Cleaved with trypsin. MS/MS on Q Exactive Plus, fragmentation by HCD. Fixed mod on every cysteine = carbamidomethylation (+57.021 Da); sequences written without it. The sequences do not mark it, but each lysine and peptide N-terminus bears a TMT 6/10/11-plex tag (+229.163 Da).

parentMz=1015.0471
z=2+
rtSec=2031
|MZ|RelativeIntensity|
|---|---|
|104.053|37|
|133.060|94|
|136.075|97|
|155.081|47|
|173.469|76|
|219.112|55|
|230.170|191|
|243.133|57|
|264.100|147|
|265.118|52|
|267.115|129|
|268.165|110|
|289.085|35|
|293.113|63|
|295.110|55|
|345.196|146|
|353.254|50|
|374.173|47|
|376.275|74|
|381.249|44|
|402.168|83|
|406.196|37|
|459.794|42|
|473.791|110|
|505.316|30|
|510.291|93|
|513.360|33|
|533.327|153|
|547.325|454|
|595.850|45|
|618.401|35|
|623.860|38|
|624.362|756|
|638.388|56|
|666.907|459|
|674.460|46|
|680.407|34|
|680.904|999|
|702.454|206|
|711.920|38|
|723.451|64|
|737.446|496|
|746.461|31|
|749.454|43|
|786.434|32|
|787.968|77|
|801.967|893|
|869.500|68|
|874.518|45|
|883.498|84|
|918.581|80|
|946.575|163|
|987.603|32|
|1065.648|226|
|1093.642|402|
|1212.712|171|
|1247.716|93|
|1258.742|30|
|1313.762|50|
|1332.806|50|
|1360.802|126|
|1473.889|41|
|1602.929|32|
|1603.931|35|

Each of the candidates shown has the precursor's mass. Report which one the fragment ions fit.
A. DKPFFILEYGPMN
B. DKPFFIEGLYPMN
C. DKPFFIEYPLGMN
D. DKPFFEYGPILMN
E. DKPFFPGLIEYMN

Choice E (DKPFFPGLIEYMN). b and y ion matches: 7 for A, 7 for B, 7 for C, 7 for D and 16 for E.

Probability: 99%
Marked peaks: immonium M (104.053), y1+ (133.060), immonium Y (136.075), internal-PG (155.081), tag ion (230.170), internal-IE (243.133), y2+ (264.100), internal-EY-CO (265.118), internal-YM-CO (267.115), internal-PGL (268.165), internal-EY (293.113), internal-YM (295.110), b1+ (345.196), internal-PGLI (381.249), internal-IEY (406.196), internal-PGLIE (510.291), b6++ (595.850), b7++ (624.362), a2+ (674.460), b8++ (680.904), b2+ (702.454), b9++ (737.446), internal-KPFF (749.454), b10++ (801.967), b11++ (883.498), a4+ (918.581), b4+ (946.575), a5+ (1065.648), b5+ (1093.642), b7+ (1247.716), a8+ (1332.806), b8+ (1360.802), b9+ (1473.889), b10+ (1602.929), b10+ isotope (1603.931)